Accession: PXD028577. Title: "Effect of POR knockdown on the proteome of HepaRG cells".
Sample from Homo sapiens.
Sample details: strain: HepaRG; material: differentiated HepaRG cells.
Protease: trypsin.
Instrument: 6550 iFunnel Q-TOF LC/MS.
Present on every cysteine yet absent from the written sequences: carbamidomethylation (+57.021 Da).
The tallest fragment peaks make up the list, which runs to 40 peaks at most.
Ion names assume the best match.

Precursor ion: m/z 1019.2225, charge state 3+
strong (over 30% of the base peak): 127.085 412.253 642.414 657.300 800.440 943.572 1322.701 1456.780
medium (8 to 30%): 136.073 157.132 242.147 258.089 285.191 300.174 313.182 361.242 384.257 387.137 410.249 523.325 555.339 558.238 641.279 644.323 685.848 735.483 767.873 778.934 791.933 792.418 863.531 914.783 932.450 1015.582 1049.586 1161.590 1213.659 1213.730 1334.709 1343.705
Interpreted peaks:
ion	m/z
y3	361.242
y6	642.414
y9	943.572
y11	1213.730
y14 2+	800.440
y23 2+	1322.701
b3	242.147
b4	313.182
b5	412.253
b8	735.483
b9	863.531
b11	1049.586
b13	1343.705
b14	1456.780
y14-NH3 2+	791.933
a2	157.132
a4	285.191
a5	384.257
internal PC	258.089
internal PCEK[Carbamyl]V	657.300
Y immonium	136.073
Call: AIGAVPLIQGEYMIPCEK[Carbamyl]VSTLPAITLK
ID confidence: 0.40
Other contenders: something unlisted, 0.60
Measured neutral mass: 3054.646 Da